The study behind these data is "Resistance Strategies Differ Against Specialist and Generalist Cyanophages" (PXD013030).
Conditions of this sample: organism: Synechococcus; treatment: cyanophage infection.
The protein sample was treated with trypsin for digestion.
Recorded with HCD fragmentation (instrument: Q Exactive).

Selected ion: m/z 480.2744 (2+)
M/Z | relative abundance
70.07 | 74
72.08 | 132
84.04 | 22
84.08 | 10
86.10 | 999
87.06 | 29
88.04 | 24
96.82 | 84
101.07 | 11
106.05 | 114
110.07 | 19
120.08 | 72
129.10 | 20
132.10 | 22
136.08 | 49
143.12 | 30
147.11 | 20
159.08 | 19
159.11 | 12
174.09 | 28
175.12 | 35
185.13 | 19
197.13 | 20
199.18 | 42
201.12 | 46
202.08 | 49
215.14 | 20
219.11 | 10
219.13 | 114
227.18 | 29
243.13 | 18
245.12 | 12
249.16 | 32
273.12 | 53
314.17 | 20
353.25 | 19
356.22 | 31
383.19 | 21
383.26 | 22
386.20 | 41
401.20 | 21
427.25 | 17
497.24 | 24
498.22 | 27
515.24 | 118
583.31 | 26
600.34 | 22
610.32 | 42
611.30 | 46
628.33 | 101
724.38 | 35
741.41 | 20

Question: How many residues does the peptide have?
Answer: 9 residues.

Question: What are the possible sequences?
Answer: NSALEILLS
Est. probability: 0.99

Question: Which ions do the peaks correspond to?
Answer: immonium E-H2O at 84.04, immonium L/I at 86.10, a_1 at 87.06, y_1-H2O at 88.04, y_1 at 106.05, internal SA at 159.08, a_2 at 174.09, internal AL at 185.13, internal IL-CO at 199.18, y_2-H2O at 201.12, b_2 at 202.08, internal LE-CO at 215.14, y_2 at 219.13, internal IL at 227.18, internal LE at 243.13, a_3 at 245.12, b_3 at 273.12, internal ALE at 314.17, internal LEI at 356.22, b_4 at 386.20, internal SALE at 401.20, internal ALEI at 427.25, b_5-H2O at 497.24, b_5-NH3 at 498.22, b_5 at 515.24, a_6 at 600.34, b_6-H2O at 610.32, b_6-NH3 at 611.30, b_6 at 628.33, b_7-NH3 at 724.38, b_7 at 741.41

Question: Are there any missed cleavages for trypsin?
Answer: Missed sites: 0.

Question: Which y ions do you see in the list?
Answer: y1 and y2.